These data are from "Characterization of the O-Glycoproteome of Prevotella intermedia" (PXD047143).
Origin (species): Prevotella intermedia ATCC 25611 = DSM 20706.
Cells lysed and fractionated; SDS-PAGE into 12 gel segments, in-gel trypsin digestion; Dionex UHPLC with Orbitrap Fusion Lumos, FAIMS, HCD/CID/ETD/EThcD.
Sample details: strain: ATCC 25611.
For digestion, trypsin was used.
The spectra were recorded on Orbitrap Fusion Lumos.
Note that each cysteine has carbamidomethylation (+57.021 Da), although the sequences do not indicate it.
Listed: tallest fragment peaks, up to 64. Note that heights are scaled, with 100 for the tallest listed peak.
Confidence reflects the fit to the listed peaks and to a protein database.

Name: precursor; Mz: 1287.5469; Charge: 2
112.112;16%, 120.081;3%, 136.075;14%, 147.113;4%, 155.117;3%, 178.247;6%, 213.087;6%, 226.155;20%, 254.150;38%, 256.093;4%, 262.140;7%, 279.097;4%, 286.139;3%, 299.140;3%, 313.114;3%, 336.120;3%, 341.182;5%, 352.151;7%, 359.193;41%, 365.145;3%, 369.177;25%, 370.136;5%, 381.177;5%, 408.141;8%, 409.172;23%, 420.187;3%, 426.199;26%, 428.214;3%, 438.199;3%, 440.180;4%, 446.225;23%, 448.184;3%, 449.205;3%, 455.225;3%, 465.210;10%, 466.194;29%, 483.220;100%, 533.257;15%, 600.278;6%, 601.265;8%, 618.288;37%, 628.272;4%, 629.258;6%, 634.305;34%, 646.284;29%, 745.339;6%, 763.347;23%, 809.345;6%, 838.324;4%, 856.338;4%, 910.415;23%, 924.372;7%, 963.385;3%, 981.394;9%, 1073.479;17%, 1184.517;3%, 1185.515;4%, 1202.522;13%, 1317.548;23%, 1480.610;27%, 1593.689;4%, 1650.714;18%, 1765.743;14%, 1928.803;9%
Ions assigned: y1+ +K = 147.11, y2+ +D = 262.14, y3+ +P = 359.19, y4+ +S = 446.23, y5+ +S = 533.26, y6+ +T = 634.31, y7+ +E = 763.35, y8+ +F = 910.42, y9+ +Y = 1073.48, y10+ +E = 1202.52, y11+ +D = 1317.55, y12+ +Y = 1480.61, y13+ +L = 1593.69, y14+ +G = 1650.71, y15+ +D = 1765.74, y16+ +Y = 1928.80, b2+ +[Delta:H(2)C(2)]-IN = 254.15, b3+ +D = 369.18, b4+ +G = 426.20, b5+ +G = 483.22, b6+ +Y = 646.28, b7+ +Y = 809.35, b8+ +D = 924.37, b9+ +G = 981.39, y4-H2O+ = 428.21, y7-H2O+ = 745.34, y10-H2O+ = 1184.52, b3-NH3+ = 352.15, b4-NH3+ = 409.17, b5-H2O+ = 465.21, b5-NH3+ = 466.19, b6-H2O+ = 628.27, b6-NH3+ = 629.26, b9-H2O+ = 963.39, a1+ = 112.11, a2+ = 226.16, a3+ = 341.18, a5+ = 455.23, a6+ = 618.29, int PD = 213.09, int YD = 279.10, int DGL = 286.14, int YDG = 336.12, int YDE = 408.14, int EYF = 440.18, int YDGL = 449.21, imm. F = 120.08, imm. Y = 136.08, y10-H2O+ M+1 = 1185.52
Top candidate: [Delta:H(2)C(2)]-INDGGYYDGLYDEYFETSSPDK - moderate